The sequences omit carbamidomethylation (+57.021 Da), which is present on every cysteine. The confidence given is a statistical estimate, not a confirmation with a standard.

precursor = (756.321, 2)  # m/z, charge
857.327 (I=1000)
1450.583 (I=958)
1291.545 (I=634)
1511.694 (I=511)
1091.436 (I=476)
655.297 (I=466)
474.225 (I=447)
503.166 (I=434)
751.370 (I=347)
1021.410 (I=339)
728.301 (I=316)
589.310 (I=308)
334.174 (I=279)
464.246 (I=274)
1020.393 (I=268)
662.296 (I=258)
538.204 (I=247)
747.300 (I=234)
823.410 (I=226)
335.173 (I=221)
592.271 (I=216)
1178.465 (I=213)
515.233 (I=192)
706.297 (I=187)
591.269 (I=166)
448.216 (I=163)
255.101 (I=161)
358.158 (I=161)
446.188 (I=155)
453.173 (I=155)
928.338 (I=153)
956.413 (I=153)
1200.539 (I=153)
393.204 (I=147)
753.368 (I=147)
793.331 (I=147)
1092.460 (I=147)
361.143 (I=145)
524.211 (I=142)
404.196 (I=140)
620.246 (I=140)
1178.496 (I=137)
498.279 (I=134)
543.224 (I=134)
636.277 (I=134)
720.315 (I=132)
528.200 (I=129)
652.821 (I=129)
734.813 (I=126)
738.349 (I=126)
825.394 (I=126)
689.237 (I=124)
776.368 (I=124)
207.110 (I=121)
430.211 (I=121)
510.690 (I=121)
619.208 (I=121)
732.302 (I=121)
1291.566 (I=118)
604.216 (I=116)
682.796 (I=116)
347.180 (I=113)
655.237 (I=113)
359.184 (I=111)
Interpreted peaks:
334.174 b3+
474.225 b5-H2O+
538.204 y4+
655.297 b6+
662.296 y6-CH4SO+
747.300 prec-H2O++
793.331 y7-CH4SO+
857.327 y7+
956.413 b9-H2O+
1020.393 y8+
1091.436 y9+
1178.465 y10+
1291.545 y11+
Possible sequences:
1. GYISAYMSTDM(+15.99)EK	80%
2. GYISAYM(+15.99)STDMEK	10%
The peaks do not settle the modification site.

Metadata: The peptides come from proteins digested with trypsin.